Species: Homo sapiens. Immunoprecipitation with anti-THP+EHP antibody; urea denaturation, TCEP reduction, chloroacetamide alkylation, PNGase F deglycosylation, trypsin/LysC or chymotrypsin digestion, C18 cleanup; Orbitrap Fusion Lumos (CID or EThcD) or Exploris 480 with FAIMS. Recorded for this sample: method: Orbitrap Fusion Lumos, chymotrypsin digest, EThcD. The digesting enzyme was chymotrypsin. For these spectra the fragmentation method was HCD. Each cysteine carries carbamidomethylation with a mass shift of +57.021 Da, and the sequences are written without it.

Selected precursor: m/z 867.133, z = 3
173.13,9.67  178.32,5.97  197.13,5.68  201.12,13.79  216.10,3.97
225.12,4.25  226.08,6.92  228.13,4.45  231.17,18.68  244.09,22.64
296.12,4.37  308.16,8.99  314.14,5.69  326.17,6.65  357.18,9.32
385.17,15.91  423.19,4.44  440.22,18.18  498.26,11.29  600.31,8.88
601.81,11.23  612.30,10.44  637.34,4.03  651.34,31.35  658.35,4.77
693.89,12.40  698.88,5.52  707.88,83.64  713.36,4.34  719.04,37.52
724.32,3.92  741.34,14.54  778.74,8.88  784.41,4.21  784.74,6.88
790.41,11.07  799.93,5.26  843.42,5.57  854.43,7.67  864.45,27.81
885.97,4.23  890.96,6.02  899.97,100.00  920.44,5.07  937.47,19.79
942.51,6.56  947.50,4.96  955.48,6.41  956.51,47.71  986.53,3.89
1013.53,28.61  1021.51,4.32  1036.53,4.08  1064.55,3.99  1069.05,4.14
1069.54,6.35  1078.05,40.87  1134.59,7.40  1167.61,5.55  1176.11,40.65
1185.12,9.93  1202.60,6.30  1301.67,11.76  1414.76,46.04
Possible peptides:
1. VSN(deam)KTEGRITDVIPSEAINELTVL | 85%
Molecular formula: C112H191N29O41; Matched intensity: 73%; Backbone bonds with an ion: 12 of 23; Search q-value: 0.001
Labelled peaks: 173.13 is int(TV-CO), 201.12 is int(TV), 216.10 is int(NE-CO), 226.08 is int(NE-H2O), 228.13 is int(IN), 231.17 is y2, 244.09 is int(NE), 296.12 is int(PSE-H2O), 314.14 is int(PSE), 357.18 is int(INE), 385.17 is int(PSEA), 498.26 is int(PSEAI), 601.81 is b11++, 612.30 is int(PSEAIN), 651.34 is b12++, 698.88 is b13-H2O++, 707.88 is b13++, 799.93 is b15++, 864.45 is b16++, 890.96 is b17-H2O++, 899.97 is b17++, 947.50 is b18-H2O++, 956.51 is b18++, 986.53 is b9, 1013.53 is b19++, 1069.05 is b20-H2O++, 1069.54 is b20-H2O++ iso1, 1078.05 is b20++, 1134.59 is b21++, 1176.11 is b22-H2O++, 1185.12 is b22++, 1202.60 is b11, 1301.67 is b12, 1414.76 is b13